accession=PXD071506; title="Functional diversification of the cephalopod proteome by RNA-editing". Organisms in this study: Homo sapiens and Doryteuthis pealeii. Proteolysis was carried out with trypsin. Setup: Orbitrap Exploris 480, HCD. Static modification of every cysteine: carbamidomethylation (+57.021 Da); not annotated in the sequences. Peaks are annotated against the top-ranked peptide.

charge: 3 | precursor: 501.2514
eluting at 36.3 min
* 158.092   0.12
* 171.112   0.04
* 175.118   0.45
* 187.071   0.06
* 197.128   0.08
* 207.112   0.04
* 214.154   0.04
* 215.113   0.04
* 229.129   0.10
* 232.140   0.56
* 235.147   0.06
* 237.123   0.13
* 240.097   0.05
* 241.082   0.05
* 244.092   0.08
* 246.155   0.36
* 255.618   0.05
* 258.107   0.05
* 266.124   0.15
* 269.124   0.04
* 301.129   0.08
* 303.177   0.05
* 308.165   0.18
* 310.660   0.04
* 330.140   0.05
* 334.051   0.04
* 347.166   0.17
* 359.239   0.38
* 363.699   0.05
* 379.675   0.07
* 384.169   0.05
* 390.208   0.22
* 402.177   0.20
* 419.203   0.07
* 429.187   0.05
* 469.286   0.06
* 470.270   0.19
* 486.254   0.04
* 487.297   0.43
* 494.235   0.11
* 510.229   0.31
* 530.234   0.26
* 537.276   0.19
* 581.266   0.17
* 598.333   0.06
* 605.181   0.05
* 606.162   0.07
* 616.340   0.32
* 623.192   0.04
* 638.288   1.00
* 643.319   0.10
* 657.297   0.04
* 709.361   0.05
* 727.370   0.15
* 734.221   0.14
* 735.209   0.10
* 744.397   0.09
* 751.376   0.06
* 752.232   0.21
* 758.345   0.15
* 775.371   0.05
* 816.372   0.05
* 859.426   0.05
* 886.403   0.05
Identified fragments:
175.118 → y1+ +R
246.155 → y2+ +A
359.239 → y3+ +I
487.297 → y4+ +Q
616.340 → y5+ +E
744.397 → y6+ +Q
859.426 → y7+ +D
402.177 → b3+ +TYH
530.234 → b4+ +Q
643.319 → b5+ +I
758.345 → b6+ +D
379.675 → b6++
886.403 → b7+ +Q
158.092 → y1-NH3+
229.129 → y2-NH3+
469.286 → y4-H2O+
470.270 → y4-NH3+
598.333 → y5-H2O+
727.370 → y6-NH3+
363.699 → y6-H2O++
384.169 → b3-H2O+
237.123 → a2+
751.376 → prec++
240.097 → int(QE-H2O)
244.092 → int(DQ)
258.107 → int(QE)
266.124 → int(HQ)
301.129 → int(YH)
429.187 → int(YHQ)
494.235 → int(HQID)
Ranking:
- TYHQIDQEQIAR (0.99)
Theoretical neutral mass: 1500.7321 Da; Intensity explained: 50%; Bond coverage: 9 of 11; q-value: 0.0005; Residues whose order the peaks leave open: T1-H3